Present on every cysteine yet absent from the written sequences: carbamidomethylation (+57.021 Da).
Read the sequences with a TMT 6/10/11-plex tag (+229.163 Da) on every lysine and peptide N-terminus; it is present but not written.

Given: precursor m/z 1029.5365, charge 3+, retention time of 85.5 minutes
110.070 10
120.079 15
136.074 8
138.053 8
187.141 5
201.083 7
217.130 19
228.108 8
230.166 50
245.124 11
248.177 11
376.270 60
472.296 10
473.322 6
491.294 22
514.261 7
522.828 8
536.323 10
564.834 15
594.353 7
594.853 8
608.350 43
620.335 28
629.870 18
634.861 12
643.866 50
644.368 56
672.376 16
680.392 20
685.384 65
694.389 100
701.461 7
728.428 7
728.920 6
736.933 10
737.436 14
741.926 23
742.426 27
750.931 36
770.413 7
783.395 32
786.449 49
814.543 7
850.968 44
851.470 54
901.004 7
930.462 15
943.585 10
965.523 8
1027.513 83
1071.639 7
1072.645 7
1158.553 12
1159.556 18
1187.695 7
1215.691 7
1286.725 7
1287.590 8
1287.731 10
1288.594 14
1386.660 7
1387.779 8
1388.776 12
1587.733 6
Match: NKLEGAGSATIAEVEMPFYEDK
Match confidence: 99%
Modifications: only the fixed ones
Formula: C129[13C]12H223N28[15N]3O43S
Calculated monoisotopic mass: 3085.6250 Da
Mass error: -12.1 ppm
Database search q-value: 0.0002
Protein: Microtubule-associated protein 2 (Map2, P20357)
Organism: Mus musculus
Fragment ions: 120.079 imm F, 136.074 imm Y, 201.083 int. AE, 217.130 int. PF-CO, 230.166 cleaved tag, 245.124 int. PF, 376.270 y1, 472.296 b4++, 491.294 y2, 514.261 y6++, 536.323 b6++, 564.834 b7++, 608.350 b8++, 620.335 y3, 634.861 b9-H2O++, 643.866 b9++, 644.368 b9++ isotope, 685.384 b10-H2O++, 694.389 b10++, 701.461 b2, 741.926 b11-H2O++, 742.426 b11-H2O++ isotope, 750.931 b11++, 783.395 y4, 786.449 b12++, 814.543 b3, 850.968 b13++, 851.470 b13++ isotope, 930.462 y5, 943.585 b4, 1027.513 y6, 1071.639 b6, 1072.645 b6 isotope, 1158.553 y7, 1187.695 a8, 1215.691 b8, 1286.725 b9, 1287.590 y8, 1287.731 b9 isotope, 1386.660 y9, 1387.779 b10, 1388.776 b10 isotope

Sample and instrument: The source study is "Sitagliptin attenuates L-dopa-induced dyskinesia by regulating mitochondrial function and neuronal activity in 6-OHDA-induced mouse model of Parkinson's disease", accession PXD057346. organism=Mus musculus. Conditions of this sample: run type: fraction series; material: striatum; mixed conditions: vehicle + L-dopa and sitagliptin + L-dopa; fraction: fraction 07. The enzyme used for digestion was trypsin. Fragmentation was carried out by HCD, with Orbitrap Exploris 240 as the instrument.